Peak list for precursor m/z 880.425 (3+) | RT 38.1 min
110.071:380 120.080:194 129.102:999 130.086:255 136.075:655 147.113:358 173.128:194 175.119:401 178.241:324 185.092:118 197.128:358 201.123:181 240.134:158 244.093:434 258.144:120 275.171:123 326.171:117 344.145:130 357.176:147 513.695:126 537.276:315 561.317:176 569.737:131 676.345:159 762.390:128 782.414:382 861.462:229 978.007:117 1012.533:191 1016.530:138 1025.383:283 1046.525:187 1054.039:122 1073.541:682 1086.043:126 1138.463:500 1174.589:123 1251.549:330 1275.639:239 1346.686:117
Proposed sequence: (+26)-ASEENEHSDIIITTPDGKDILC(cam)R [65%]
Peaks accounted for: y9 at 1073.541, b10 at 1138.463, y1 at 175.119, Imm-H at 110.071, b11 at 1251.549, y9^2 at 537.276, b9 at 1025.383, y11 at 1275.639, y7 at 861.462, y4 at 561.317, y5 at 676.345, b10^2 at 569.737, y10 at 1174.589, b2 at 185.092

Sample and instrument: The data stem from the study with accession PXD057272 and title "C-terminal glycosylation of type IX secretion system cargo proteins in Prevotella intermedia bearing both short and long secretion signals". The analysed material came from Prevotella intermedia ATCC 25611 = DSM 20706. Sample conditions: strain: ATCC 25611; medium: brain-heart infusion and tryptic soy broth with hemin, vitamin K and cysteine; time: 24 h growth. The enzyme used for digestion was trypsin. Analysis was carried out on Orbitrap Fusion Lumos.